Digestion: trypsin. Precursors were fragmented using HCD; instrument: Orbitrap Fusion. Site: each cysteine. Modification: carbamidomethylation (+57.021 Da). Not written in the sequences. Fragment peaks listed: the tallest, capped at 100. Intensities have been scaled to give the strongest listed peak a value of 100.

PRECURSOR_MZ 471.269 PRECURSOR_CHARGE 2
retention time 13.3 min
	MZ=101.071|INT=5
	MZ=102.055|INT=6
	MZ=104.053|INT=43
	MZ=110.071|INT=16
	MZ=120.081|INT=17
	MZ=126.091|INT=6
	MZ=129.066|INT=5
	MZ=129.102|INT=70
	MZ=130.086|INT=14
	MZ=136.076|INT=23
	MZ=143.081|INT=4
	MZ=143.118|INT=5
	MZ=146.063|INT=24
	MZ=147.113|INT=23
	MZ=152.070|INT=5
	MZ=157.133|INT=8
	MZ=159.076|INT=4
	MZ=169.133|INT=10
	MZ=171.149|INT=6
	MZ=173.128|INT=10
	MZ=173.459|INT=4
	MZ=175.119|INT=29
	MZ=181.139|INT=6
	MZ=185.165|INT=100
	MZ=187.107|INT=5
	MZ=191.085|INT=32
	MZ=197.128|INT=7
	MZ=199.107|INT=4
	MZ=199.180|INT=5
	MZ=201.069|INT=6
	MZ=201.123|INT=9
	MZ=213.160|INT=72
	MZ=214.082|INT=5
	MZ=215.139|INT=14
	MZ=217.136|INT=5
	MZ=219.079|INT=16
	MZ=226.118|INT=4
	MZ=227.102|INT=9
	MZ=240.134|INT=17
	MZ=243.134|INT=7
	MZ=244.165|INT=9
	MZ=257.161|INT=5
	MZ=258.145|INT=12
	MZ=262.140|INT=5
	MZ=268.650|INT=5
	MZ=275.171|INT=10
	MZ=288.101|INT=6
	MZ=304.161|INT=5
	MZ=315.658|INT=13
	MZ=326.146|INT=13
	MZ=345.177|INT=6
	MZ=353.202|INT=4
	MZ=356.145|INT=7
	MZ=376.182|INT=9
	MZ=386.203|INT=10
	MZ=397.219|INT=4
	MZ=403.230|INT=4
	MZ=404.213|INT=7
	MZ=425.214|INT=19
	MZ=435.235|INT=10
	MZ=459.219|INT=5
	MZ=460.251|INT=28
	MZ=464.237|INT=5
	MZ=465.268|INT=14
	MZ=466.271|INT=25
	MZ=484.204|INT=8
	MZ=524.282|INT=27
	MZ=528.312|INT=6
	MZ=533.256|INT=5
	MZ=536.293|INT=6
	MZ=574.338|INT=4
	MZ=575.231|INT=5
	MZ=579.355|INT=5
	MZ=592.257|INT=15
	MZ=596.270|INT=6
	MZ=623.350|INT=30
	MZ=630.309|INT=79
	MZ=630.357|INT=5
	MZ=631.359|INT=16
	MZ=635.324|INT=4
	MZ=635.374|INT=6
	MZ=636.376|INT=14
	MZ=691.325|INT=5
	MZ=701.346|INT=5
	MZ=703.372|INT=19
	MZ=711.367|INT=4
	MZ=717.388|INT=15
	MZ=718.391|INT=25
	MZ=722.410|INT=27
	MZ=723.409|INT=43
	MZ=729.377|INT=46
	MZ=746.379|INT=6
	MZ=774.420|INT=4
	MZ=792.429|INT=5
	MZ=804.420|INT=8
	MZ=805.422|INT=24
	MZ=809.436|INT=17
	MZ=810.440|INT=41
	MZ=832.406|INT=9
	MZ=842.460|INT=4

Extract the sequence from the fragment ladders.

At charge 2+, a precursor m/z of 471.269 gives a neutral mass of 940.523 Da.

y ions read from the C-terminal end; the starting point is water plus a proton (19.018):
y1 147.113: +128.095 = K
y2 275.171: +128.058 = Q
y3 404.213: +129.042 = E
y4 533.256: +129.043 = E
y5 630.309: +97.053 = P
y6 729.377: +99.068 = V
y7 842.460: +113.083 = L/I
Spacing between the final y ion and MH+: 99.07 = V

The assignment is VIVPEEQK, and calculation gives its mass as 940.523 Da. The masses do not tell L from I, so that choice is not read from the ladders.

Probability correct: 99%
Assignments: 185.17 = a2; 630.31 = y5; 213.16 = b2; 129.10 = y1-H2O; 729.38 = y6; 147.11 = y1; 130.09 = y1-NH3; 315.66 = y5++; 258.15 = y2-NH3; 386.20 = y3-H2O; 275.17 = y2; 484.20 = internal PEEQ; 356.15 = internal PEE; 404.21 = y3; 102.06 = immonium E; 533.26 = y4; 257.16 = y2-H2O; 101.07 = immonium Q; 842.46 = y7; 711.37 = y6-H2O